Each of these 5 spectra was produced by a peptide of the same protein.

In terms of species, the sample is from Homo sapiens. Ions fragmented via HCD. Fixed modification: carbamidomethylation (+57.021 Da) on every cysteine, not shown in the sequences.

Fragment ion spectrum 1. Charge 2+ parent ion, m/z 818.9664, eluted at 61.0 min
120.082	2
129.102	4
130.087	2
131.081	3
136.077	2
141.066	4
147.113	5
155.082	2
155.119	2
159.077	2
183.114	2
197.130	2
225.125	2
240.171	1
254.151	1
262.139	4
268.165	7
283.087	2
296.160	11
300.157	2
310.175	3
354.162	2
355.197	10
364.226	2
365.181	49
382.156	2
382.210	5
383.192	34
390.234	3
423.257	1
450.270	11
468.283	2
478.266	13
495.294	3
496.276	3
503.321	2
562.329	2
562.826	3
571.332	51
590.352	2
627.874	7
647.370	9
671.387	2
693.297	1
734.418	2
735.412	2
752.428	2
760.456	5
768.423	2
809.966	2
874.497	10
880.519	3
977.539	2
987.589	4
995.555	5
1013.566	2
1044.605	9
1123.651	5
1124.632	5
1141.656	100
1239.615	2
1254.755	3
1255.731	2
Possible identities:
* (pyro)-QLASLPGLNLGSLKDK	0.99
Peak identities: y1 +K 147.11; y2 +D 262.14; y3 +K 390.23; y4 +L 503.32; y5 +S 590.35; y6 +G 647.37; y7 +L 760.46; y8 +N 874.50; y9 +L 987.59; y10 +G 1044.61; y11 +P 1141.66; y11++ 571.33; y12++ +L 627.87; y13++ +S 671.39; b2 +(pyro)-QL 225.13; b3 +A 296.16; b4 +S 383.19; b5 +L 496.28; y1-H2O 129.10; y1-NH3 130.09; y11-H2O 1123.65; y11-NH3 1124.63; y11-H2O++ 562.33; b4-H2O 365.18; b5-H2O 478.27; a2 197.13; a3 268.17; a4 355.20; a5 468.28; prec-H2O++ 809.97; internal AS-CO 131.08; internal AS-H2O 141.07; internal PG 155.08; internal AS 159.08; internal PGLN 382.21; internal PGLNL 495.29; y11-H2O++ 13C 562.83

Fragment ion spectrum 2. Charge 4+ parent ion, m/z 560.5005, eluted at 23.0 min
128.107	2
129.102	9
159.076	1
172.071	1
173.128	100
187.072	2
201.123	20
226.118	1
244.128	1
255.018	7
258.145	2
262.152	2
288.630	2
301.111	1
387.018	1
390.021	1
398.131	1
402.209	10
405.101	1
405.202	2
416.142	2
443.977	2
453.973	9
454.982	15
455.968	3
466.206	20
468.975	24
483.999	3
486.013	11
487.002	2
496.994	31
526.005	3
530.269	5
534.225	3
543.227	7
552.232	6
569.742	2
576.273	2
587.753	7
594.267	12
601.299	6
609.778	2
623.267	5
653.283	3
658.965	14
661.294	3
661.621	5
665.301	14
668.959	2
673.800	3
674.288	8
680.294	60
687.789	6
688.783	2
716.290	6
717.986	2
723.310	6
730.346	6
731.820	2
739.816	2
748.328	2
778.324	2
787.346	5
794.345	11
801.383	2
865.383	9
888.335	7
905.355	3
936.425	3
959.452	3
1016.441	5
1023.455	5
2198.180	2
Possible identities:
* SLGGGEDKGDGDKSAAEAQGM(ox)SR	0.99
Peak identities: y2 +SR 262.15; y4 +GM(ox) 466.21; y5 +Q 594.27; y6 +A 665.30; y7 +E 794.35; y8 +A 865.38; y9 +A 936.43; y10 +S 1023.46; y11++ +K 576.27; y15++ 748.33; y18+++ +EDK 623.27; y20+++ +GG 661.29; y21+++ +G 680.29; y22+++ +L 717.99; b2 +SL 201.12; b3 +G 258.15; b9 801.38; y4-CH4SO 402.21; y5-CH4SO 530.27; y5-H2O++ 288.63; y7-CH4SO 730.35; y10-CH4SO 959.45; y15-NH3++ 739.82; a2 173.13; internal SA 159.08; internal GGG 172.07; internal GE 187.07; internal DK 244.13

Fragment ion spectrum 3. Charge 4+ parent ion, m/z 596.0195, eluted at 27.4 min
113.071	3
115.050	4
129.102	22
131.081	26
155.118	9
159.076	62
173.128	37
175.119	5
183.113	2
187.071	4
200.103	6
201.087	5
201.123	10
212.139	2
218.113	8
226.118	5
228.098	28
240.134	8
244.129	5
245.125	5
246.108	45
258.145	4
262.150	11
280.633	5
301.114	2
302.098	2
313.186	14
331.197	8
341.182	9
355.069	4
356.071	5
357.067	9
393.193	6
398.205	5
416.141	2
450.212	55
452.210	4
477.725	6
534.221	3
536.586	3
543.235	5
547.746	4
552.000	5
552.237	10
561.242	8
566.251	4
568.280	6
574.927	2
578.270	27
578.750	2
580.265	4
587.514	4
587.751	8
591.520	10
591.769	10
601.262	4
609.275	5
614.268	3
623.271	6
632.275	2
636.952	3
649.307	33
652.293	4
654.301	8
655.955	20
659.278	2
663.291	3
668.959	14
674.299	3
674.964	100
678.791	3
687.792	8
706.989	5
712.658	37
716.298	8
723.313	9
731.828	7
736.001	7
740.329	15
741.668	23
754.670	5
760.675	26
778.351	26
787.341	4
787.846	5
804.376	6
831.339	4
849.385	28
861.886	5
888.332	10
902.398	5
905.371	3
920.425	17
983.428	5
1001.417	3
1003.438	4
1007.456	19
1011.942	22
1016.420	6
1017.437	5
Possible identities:
* TGSLGGGEDKGDGDKSAAEAQGMSR	0.99
Peak identities: y1 +R 175.12; y2 +S 262.15; y3 +M 393.19; y4 +G 450.21; y5 +Q 578.27; y6 +A 649.31; y7 +E 778.35; y8 +A 849.39; y9 +A 920.43; y10 +S 1007.46; y11++ +K 568.28; y13++ +GD 654.30; y15++ +GD 740.33; y16++ +K 804.38; y16+++ 536.59; y17++ +D 861.89; y17+++ 574.93; y19+++ +GE 636.95; y20++ +G 983.43; y20+++ 655.96; y21++ +G 1011.94; y21+++ 674.96; y22+++ +L 712.66; y23+++ +S 741.67; y24+++ +G 760.68; b2 +TG 159.08; b3 +S 246.11; b13++ 566.25; b20++ 902.40; y2-NH3 245.13; y5-NH3 561.24; y5-H2O++ 280.63; y6-NH3 632.28; b3-H2O 228.10; b4-H2O 341.18; b5-H2O 398.21; a2 131.08; a3 218.11; prec-H2O++++ 591.52; prec-NH3++++ 591.77; internal GG 115.05; internal SL-CO 173.13; internal SL-H2O 183.11; internal GE 187.07; internal AQ 200.10; internal AE 201.09; internal SL 201.12; internal GSL-H2O 240.13; internal DK 244.13; internal GSL 258.15; internal GGGE 301.11; internal GED 302.10

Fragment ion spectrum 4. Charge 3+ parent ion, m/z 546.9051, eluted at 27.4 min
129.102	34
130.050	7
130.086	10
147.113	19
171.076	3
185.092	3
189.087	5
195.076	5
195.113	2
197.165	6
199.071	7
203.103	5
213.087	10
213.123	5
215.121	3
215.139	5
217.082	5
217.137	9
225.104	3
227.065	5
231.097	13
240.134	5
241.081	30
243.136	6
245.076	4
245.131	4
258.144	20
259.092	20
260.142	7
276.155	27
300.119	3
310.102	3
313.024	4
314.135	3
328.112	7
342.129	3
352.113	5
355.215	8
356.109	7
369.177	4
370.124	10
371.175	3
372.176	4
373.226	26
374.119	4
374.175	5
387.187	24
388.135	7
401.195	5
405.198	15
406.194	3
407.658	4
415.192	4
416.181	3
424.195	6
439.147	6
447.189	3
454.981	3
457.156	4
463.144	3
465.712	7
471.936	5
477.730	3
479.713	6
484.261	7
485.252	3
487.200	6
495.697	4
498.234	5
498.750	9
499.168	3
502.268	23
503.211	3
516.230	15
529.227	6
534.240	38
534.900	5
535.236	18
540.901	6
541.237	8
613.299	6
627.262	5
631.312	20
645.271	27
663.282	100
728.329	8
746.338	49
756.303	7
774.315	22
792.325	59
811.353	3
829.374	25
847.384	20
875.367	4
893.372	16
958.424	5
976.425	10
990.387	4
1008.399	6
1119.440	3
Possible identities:
* KMIEEDTEEEEEK	0.99
Peak identities: y1 +K 147.11; y2 +E 276.16; y3 +E 405.20; y3++ 203.10; y4 +E 534.24; y5 +E 663.28; y6 +E 792.33; y7 +T 893.37; y7++ 447.19; y8 +D 1008.40; b2 +KM 260.14; b3 +I 373.23; b4 +E 502.27; b5 +E 631.31; b6 +D 746.34; b7 +T 847.38; b7++ 424.20; b8 +E 976.43; y1-H2O 129.10; y1-NH3 130.09; y2-H2O 258.14; y3-H2O 387.19; y4-H2O 516.23; y5-H2O 645.27; y6-H2O 774.32; y7-H2O 875.37; y8-H2O 990.39; y8-H2O++ 495.70; y9-H2O 1119.44; b3-H2O 355.22; b4-H2O 484.26; b5-H2O 613.30; b6-H2O 728.33; b7-H2O 829.37; b7-H2O++ 415.19; b8-H2O 958.42; b8-H2O++ 479.71; prec-H2O+++ 540.90; internal DT-CO 189.09; internal DT-H2O 199.07; internal TE-H2O 213.09; internal DT 217.08; internal MI-CO 217.14; internal ED-H2O 227.07; internal TE 231.10; internal EE-H2O 241.08; internal ED 245.08; internal MI 245.13; internal EE 259.09; internal EED-H2O 356.11; internal EEE-H2O 370.12; internal IEE 372.18; internal EED 374.12; internal MIE 374.18; internal EEE 388.14; internal IEED 487.20; prec-H2O+++ 13C 541.24

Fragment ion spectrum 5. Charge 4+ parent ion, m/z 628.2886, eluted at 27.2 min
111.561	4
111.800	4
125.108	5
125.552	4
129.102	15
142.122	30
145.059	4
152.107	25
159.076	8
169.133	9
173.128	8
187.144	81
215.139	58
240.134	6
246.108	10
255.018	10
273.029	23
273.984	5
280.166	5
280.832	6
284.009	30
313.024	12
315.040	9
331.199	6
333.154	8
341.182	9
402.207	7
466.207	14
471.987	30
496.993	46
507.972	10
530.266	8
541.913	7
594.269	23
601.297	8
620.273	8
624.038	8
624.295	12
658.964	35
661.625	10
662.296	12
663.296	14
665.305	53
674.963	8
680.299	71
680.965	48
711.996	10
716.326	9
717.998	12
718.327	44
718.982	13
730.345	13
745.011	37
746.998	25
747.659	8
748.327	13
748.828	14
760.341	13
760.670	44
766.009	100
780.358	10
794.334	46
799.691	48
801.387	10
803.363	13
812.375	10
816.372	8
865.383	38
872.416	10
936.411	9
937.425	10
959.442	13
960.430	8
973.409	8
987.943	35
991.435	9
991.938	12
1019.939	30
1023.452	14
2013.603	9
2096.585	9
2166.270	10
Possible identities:
* LTGSLGGGEDKGDGDKSAAEAQGM(ox)SR	0.99
Peak identities: y4 466.21; y5 +Q 594.27; y6 +A 665.31; y6++ 333.15; y7 +E 794.33; y8 +A 865.38; y9 +A 936.41; y10 +S 1023.45; y13++ +GDK 662.30; y15++ +GD 748.33; y16++ +K 812.38; y16+++ 541.91; y20++ 991.44; y21++ +G 1019.94; y22+++ +L 718.00; y23+++ +S 747.00; y24+++ +G 766.01; y25+++ +T 799.69; b2 +LT 215.14; b15++ 680.30; y4-CH4SO 402.21; y5-CH4SO 530.27; y7-CH4SO 730.35; y8-CH4SO 801.39; y9-CH4SO 872.42; y15-CH4SO++ 716.33; y16-H2O++ 803.36; y21-CH4SO++ 987.94; b4-H2O 341.18; a2 187.14; prec-NH3++++ 624.04; internal GS 145.06; internal TG 159.08; internal TGS 246.11; y15++ 13C 748.83; y20++ 13C 991.94

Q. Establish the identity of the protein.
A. Complexin-3 (CPLX3, Q8WVH0).

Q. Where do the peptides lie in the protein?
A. LTGSLGGGEDKGDGDKSAAEAQGMSR (16-41), TGSLGGGEDKGDGDKSAAEAQGMSR (17-41), SLGGGEDKGDGDKSAAEAQGMSR (19-41), KMIEEDTEEEEEK (107-119), QLASLPGLNLGSLKDK (125-140).

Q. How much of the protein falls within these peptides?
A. They account for 55 of the protein's 158 residues (35%).